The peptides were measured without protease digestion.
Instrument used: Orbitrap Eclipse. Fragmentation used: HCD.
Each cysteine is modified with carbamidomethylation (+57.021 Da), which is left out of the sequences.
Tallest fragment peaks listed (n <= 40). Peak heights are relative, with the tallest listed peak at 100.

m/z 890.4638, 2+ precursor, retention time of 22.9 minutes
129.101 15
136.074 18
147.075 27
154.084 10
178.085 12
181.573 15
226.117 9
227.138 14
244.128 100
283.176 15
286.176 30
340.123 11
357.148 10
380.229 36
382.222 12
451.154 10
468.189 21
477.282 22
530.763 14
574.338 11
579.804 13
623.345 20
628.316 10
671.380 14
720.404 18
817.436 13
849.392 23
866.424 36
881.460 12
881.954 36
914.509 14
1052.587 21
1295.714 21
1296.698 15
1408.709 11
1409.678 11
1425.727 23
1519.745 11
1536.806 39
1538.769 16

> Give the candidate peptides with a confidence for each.
QGGNQPQRPPPPPGKPQ - 99%

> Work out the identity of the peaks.
* 147.075 = y1
* 244.128 = y2
* 623.345 = y6
* 720.404 = y7
* 914.509 = y9
* 1295.714 = y12
* 357.148 = b4
* 866.424 = b8
* 530.763 = b10^2
* 1408.709 = b14
* 1536.806 = b15
* 817.436 = b16^2
* 226.117 = y2-18
* 340.123 = b4-17
* 468.189 = b5-17
* 849.392 = b8-17
* 881.460 = precursor-18^2
* 881.954 = precursor-17^2
* 283.176 = int(PGK)
* 380.229 = int(PPGK)
* 477.282 = int(PPPGK)

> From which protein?
Basic salivary proline-rich protein 4 (PRB4, P10163), residues 42 to 58.